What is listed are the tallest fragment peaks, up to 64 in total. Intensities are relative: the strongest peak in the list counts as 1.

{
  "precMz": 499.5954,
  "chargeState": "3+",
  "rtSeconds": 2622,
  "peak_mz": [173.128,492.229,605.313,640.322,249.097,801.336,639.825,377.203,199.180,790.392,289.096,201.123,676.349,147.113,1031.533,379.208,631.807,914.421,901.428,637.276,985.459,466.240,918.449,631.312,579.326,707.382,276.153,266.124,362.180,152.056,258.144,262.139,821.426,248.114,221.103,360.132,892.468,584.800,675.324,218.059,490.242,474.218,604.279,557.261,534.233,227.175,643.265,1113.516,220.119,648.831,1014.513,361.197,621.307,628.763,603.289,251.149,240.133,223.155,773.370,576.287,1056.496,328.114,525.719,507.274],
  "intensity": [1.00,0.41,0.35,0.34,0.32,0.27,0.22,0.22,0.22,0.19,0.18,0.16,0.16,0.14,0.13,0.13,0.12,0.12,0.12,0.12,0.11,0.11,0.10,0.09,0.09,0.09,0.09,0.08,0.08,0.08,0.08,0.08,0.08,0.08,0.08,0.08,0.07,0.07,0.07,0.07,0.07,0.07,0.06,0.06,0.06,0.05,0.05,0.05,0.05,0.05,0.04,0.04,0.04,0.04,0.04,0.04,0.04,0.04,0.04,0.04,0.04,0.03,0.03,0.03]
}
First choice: SIQHIQNAIDTEK
Estimated confidence: almost certain
Could also be: none in contention
Elemental formula: C63H105N19O23 | Organism: Homo sapiens | Residues whose order the peaks leave open: S1-I2
Annotated peaks: 147.113: y1, 276.153: y2, 377.203: y3, 492.229: y4, 605.313: y5, 676.349: y6, 790.392: y7, 918.449: y8, 1031.533: y9, 584.800: y10^2, 648.831: y11^2, 201.123: b2, 466.240: b4, 579.326: b5, 707.382: b6, 821.426: b7, 892.468: b8, 258.144: y2-H2O, 474.218: y4-H2O, 773.370: y7-NH3, 901.428: y8-NH3, 1014.513: y9-NH3, 576.287: y10-NH3^2, 639.825: y11-H2O^2, 640.322: y11-NH3^2, 173.128: a2, 223.155: int HI-CO, 251.149: int HI, 266.124: int QH, 379.208: int IQH

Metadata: Sampled organism(s): Homo sapiens. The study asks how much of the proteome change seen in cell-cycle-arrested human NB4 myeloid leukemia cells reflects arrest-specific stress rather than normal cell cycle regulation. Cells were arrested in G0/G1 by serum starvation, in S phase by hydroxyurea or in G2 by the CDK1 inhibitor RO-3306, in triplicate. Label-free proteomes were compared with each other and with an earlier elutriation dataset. The sample: strain: NB4; material: cells; medium: RPMI-1640; method: label-free nanoLC-MS/MS, Q Exactive, Top10 HCD. Fragmentation | HCD.